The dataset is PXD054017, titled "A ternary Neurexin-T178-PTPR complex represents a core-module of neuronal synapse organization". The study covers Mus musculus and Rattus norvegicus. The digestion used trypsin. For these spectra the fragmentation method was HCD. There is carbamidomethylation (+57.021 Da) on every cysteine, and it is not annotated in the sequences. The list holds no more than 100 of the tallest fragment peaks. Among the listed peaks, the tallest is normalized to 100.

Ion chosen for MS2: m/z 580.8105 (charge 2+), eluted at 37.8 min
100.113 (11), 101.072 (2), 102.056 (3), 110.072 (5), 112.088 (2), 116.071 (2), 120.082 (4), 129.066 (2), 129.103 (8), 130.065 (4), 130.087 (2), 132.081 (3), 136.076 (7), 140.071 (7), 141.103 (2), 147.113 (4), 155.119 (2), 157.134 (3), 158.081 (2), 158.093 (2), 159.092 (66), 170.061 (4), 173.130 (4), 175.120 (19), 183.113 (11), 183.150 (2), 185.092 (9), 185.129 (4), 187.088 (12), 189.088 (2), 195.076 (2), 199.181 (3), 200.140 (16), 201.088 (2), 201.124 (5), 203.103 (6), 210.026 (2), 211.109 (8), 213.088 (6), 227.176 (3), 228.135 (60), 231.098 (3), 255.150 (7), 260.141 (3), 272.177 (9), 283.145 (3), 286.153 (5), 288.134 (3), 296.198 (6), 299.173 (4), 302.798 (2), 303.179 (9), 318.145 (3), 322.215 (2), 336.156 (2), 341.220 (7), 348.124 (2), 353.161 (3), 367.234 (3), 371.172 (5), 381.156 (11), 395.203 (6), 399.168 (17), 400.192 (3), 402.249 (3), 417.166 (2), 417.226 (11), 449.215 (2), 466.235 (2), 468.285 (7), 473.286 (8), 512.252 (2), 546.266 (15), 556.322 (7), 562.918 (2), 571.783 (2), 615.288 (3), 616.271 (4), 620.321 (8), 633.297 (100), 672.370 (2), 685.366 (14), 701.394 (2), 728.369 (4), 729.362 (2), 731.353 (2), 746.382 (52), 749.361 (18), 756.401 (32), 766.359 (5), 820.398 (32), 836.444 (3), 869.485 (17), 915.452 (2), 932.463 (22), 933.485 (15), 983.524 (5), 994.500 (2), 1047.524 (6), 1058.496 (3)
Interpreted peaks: 101.072 (imm(Q)), 102.056 (imm(E)), 112.088 (imm(R-NH3)), 158.093 (y1-NH3), 175.120 (y1), 200.140 (a2), 211.109 (b2-NH3), 228.135 (b2), 286.153 (y2-NH3), 299.173 (internal-NIA), 303.179 (y2), 341.220 (b3), 348.124 (internal-AEM(ox)), 402.249 (y3), 473.286 (y4), 556.322 (y5-CH4SO), 620.321 (y5), 685.366 (y6-CH4SO), 731.353 (y6-H2O), 749.361 (y6), 756.401 (y7-CH4SO), 820.398 (y7), 869.485 (y8-CH4SO), 933.485 (y8), 983.524 (y9-CH4SO), 1047.524 (y9)
Peptide candidates: {"INIAEM(ox)AVQR": "99%"}
Monoisotopic mass: 1159.6019 Da
Precursor error: +3.9 ppm
Matched intensity: 36%
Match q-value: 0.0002
Species: Rattus norvegicus
Precursor neutral mass: 1159.606 Da
Stretches of unproven order: none